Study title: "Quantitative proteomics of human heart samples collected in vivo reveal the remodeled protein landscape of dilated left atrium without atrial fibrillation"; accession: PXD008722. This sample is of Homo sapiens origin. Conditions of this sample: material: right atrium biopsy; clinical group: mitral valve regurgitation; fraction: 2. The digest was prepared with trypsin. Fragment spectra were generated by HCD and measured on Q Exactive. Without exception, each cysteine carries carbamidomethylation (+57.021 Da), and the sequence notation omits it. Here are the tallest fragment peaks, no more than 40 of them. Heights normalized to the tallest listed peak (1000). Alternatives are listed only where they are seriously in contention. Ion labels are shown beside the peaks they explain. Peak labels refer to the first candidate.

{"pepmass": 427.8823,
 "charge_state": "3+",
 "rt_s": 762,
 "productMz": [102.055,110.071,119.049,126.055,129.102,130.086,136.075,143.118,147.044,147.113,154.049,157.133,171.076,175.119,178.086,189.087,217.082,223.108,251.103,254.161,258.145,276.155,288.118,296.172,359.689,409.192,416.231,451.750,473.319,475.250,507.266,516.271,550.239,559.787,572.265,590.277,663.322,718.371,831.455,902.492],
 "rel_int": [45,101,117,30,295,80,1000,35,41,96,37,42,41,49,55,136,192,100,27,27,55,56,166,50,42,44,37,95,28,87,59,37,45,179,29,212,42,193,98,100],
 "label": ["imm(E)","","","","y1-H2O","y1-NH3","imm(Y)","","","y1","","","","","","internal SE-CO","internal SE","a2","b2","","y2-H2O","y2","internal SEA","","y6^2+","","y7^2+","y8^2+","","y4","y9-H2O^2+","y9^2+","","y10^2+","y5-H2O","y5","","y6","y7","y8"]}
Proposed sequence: YSEALKDAQEK - 99%
Precursor error: +0.2 ppm
Explained intensity: 81%
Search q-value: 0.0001
Precursor neutral mass: 1280.625 Da